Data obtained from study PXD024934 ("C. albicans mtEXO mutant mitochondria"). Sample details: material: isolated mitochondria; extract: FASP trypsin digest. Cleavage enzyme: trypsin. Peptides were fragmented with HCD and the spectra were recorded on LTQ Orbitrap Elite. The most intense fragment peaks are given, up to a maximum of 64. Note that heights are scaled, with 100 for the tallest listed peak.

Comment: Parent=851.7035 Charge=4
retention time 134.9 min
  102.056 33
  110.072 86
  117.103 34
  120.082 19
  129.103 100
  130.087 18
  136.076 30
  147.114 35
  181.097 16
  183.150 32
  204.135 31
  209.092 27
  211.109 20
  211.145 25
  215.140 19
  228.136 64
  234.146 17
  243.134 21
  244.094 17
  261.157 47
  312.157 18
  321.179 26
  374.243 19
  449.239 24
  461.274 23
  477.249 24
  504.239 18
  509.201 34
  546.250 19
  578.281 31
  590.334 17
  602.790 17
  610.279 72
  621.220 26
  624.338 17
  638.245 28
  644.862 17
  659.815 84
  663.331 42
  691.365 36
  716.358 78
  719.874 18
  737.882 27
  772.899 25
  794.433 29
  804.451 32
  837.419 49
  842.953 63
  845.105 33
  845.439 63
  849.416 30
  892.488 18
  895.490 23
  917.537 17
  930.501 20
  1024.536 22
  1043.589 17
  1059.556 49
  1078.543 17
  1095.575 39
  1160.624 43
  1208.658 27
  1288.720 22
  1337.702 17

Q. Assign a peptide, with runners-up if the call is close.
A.
#1 VQAHGDRENPDVLIEISEIKDQLLLEQSSK, 99%

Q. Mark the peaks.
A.
147.11	y1 +K
234.15	y2 +S
321.18	y3 +S
449.24	y4 +Q
578.28	y5 +E
691.37	y6 +L
804.45	y7 +L
917.54	y8 +L
1160.62	y10 +DQ
1288.72	y11 +K
644.86	y11++
930.50	y16++
1043.59	y18++ +LI
1059.56	y28+++
228.14	b2 +VQ
504.24	b9++
610.28	b11++ +PD
659.82	b12++ +V
716.36	b13++ +L
772.90	b14++ +I
837.42	b15++ +E
129.10	y1-H2O
130.09	y1-NH3
211.11	b2-NH3
215.14	internal-IE-CO
243.13	internal-IE
244.09	internal-EN
312.16	internal-PDV
102.06	Imm-E
110.07	Imm-H

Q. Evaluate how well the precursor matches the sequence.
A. Using the theoretical m/z of 851.6980, one obtains an error of +6.4 ppm.